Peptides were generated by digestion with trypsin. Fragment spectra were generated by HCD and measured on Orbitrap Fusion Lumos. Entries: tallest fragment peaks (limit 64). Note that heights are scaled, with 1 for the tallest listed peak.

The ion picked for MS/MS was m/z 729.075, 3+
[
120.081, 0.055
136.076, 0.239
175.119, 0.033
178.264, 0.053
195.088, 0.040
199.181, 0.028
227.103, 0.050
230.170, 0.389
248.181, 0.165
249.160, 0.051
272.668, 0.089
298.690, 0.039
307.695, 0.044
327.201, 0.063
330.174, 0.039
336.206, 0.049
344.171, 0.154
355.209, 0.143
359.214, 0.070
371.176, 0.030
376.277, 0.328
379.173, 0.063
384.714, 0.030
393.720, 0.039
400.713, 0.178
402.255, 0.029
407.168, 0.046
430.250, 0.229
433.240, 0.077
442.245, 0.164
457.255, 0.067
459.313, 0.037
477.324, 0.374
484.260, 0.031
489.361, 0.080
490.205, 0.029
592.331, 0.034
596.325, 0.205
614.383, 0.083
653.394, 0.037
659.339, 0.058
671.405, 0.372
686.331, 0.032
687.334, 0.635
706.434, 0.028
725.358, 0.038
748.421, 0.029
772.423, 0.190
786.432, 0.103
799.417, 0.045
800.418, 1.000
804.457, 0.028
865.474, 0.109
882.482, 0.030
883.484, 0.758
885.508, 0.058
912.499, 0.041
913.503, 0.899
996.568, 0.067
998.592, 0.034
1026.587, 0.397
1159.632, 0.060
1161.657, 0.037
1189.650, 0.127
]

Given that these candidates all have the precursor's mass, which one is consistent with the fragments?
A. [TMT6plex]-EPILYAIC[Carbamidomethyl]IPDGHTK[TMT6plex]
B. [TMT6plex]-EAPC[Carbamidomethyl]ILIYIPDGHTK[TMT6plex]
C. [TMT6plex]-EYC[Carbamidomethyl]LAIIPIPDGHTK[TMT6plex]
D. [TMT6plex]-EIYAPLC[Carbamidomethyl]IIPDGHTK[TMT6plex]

Candidate B, [TMT6plex]-EAPC[Carbamidomethyl]ILIYIPDGHTK[TMT6plex]. Looking at matched b and y ions, we get 14 for A, 19 for B, 13 for C and 13 for D.

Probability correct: 0.99
Assignments:
* 800.418 = b5
* 913.503 = b6
* 883.484 = y6
* 687.334 = b4
* 1026.587 = b7
* 230.170 = whole tag
* 477.324 = y2
* 671.405 = y4
* 376.277 = y1
* 136.076 = Imm-Y
* 430.250 = b2
* 772.423 = a5
* 442.245 = y6²⁺
* 1189.650 = b8
* 865.474 = y6-H2O
* 786.432 = y5
* 614.383 = y3
* 433.240 = y6-H2O²⁺
* 359.214 = b1
* 996.568 = y7
* 327.201 = y4-H2O²⁺
* 1159.632 = y8
* 659.339 = a4
* 885.508 = a6
* 336.206 = y4²⁺
* 407.168 = internal PDGH
* 307.695 = y3²⁺
* 195.088 = internal GH
* 298.690 = y3-H2O²⁺
* 393.720 = y5²⁺
* 1161.657 = a8
* 653.394 = y4-H2O
* 459.313 = y2-H2O
* 998.592 = a7
* 484.260 = internal PC[Carbamidomethyl]IL
* 371.176 = internal PC[Carbamidomethyl]I
* 384.714 = y5-H2O²⁺
* 402.255 = a2